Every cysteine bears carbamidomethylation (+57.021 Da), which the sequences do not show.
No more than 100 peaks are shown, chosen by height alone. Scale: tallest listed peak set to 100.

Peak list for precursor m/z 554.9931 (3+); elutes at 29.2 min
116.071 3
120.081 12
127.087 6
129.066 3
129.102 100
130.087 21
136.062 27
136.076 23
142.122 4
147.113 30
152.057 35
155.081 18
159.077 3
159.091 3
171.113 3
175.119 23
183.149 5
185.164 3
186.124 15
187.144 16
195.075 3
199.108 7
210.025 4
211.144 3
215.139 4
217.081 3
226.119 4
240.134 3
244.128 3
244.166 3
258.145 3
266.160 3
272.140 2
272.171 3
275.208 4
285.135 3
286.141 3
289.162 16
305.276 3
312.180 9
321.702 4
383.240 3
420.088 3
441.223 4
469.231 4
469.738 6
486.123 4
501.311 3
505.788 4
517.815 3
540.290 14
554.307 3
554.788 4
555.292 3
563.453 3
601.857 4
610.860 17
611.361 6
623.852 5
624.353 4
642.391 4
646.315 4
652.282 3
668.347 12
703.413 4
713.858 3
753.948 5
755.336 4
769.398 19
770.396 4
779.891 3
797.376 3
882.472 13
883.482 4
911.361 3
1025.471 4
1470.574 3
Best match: (carb)-ITGKPIKLTQVEHR [99%]
PTMs: carbamylation on the N-terminus
Precursor mass error: -0.1 ppm
Backbone bonds with an ion: 11 of 13
Protein's organism: Homo sapiens
Residues whose order the peaks leave open: G3-K4, P5-I6
Ions assigned: 129.10 -> a1, 175.12 -> y1, 240.13 -> b2-H2O, 258.15 -> b2, 312.18 -> y2, 441.22 -> y3, 505.79 -> y8++, 540.29 -> y4, 601.86 -> y10-H2O++, 610.86 -> y10++, 611.36 -> y10++ M+1, 668.35 -> y5, 703.41 -> y12++, 753.95 -> y13++, 769.40 -> y6, 770.40 -> y6 M+1, 882.47 -> y7, 883.48 -> y7 M+1

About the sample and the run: Sample source (organism): Homo sapiens. Conditions of this sample: material: saphenous vein tissue; clinical group: varicose vein; extract: 0.5 M NaCl extract. The peptides come from proteins digested with trypsin. Fragmentation was done with HCD.